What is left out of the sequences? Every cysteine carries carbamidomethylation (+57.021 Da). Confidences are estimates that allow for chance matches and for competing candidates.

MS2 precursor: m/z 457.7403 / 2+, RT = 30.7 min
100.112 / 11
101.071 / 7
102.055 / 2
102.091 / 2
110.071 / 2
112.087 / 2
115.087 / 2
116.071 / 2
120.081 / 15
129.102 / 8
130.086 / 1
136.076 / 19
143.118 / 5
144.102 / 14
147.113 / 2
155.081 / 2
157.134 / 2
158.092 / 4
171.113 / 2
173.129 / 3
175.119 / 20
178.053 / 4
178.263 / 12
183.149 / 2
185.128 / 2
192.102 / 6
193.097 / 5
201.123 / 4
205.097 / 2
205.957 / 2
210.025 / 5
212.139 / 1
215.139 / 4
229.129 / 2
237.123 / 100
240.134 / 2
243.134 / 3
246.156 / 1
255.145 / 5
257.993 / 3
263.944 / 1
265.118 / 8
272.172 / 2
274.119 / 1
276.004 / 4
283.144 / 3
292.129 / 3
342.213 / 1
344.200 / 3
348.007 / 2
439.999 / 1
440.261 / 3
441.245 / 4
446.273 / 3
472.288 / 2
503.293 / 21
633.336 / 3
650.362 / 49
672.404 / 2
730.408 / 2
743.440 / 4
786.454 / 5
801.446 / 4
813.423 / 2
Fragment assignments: y1 at 175.119, y2 at 246.156, y4 at 446.273, y5 at 503.293, y6 at 650.362, y7 at 813.423, b2 at 265.118, y1-NH3 at 158.092, y2-NH3 at 229.129, y3-NH3 at 342.213, y6-NH3 at 633.336, a2 at 237.123, int. LA-CO at 157.134, int. SL-CO at 173.129, int. LA at 185.128, int. SL at 201.123, int. FG at 205.097, int. FGS-H2O at 274.119, int. FGS at 292.129, imm. R-NH3 at 112.087, imm. F at 120.081, imm. Y at 136.076
Ranking:
1. TYFGSLAR, confident
Formula: C42H63N11O12; Mass error: +0.3 ppm; Share of listed intensity explained: 63%; Cleavages seen: 6 of 7; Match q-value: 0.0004; Measured neutral mass: 913.466 Da; Residues the ladder does not order: S5-L6

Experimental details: Protein digestion was performed with trypsin. The instrument in this experiment was Orbitrap Fusion Lumos; ions were fragmented by HCD.